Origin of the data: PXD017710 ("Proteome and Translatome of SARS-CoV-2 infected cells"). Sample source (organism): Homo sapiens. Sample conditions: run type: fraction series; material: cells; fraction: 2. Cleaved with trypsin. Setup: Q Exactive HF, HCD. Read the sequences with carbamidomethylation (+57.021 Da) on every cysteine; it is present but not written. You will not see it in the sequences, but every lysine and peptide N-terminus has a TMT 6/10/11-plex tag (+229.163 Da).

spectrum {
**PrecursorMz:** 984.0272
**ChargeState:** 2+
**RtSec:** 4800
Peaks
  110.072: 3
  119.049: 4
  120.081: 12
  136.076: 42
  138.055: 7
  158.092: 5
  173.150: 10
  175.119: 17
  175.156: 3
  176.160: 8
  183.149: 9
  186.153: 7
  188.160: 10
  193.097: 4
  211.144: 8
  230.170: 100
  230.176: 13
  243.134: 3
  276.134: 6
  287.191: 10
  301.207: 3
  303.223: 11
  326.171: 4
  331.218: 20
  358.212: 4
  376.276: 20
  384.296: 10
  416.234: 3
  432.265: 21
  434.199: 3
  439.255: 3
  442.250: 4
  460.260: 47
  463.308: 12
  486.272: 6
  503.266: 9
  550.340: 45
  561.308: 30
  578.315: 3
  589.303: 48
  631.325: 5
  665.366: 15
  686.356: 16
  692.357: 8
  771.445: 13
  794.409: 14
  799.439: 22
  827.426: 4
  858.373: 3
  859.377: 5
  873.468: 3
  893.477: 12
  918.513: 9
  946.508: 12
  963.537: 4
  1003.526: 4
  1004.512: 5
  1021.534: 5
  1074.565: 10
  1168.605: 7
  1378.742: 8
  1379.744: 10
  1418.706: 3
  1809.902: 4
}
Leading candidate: TEEPLFQVEDSSK
Chance of being right: 0.99
Modifications: only the fixed ones
Elemental formula: C81[13C]8H141N17[15N]2O30
Theoretical neutral mass: 1966.0301 Da
Cleavages seen: 12 of 12
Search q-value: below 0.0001
Source protein: Late secretory pathway protein AVL9 homolog (AVL9, Q8NBF6)
Neutral mass: 1966.040 Da
Residues whose order the peaks leave open: none
Fragment annotation:
y1: 376.276
y2: 463.308
y3: 550.340
y4: 665.366
y5: 794.409
y6: 893.477
y7: 1021.534
y8: 1168.605
y10: 1378.742
b1: 331.218
b2: 460.260
b3: 589.303
b4: 686.356
b5: 799.439
b6: 946.508
b7: 1074.565
y7-H2O: 1003.526
y7-NH3: 1004.512
b2-H2O: 442.250
a1: 303.223
a2: 432.265
a3: 561.308
a5: 771.445
a6: 918.513
internal PL-CO: 183.149
internal PL: 211.144
internal FQ: 276.134
internal PLF: 358.212
internal PLFQ: 486.272
immonium F: 120.081
whole tag: 230.170
y10 13C: 1379.744